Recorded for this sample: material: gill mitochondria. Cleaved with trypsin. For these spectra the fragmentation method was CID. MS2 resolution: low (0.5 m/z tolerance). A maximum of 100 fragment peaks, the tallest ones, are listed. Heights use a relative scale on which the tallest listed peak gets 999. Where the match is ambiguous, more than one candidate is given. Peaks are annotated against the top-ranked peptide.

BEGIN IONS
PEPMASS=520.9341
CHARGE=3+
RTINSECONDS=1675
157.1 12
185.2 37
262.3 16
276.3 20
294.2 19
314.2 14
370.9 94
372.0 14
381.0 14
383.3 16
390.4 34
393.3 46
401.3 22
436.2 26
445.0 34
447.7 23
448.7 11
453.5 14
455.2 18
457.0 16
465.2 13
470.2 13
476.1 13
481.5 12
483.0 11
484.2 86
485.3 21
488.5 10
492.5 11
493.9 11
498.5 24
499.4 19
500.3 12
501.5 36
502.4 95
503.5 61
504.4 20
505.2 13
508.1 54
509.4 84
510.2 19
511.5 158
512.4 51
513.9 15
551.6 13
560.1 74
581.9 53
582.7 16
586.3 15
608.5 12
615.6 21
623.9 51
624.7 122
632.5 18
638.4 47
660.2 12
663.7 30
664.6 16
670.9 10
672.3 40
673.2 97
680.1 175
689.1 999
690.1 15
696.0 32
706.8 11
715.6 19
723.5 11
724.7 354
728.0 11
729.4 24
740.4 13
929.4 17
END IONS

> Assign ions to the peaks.
y3	390.4
y7^2	445.0
y8^2	509.4
y9^2	560.1
y10^2	624.7
y11^2	689.1
y12^2	724.7
b2	185.2
b6	673.2
b7^2	401.3
y4-17	502.4
y11-18^2	680.1

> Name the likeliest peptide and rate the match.
- IAEETEQKIEQSR 99%

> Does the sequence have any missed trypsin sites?
Yes: after K8 (1 in all).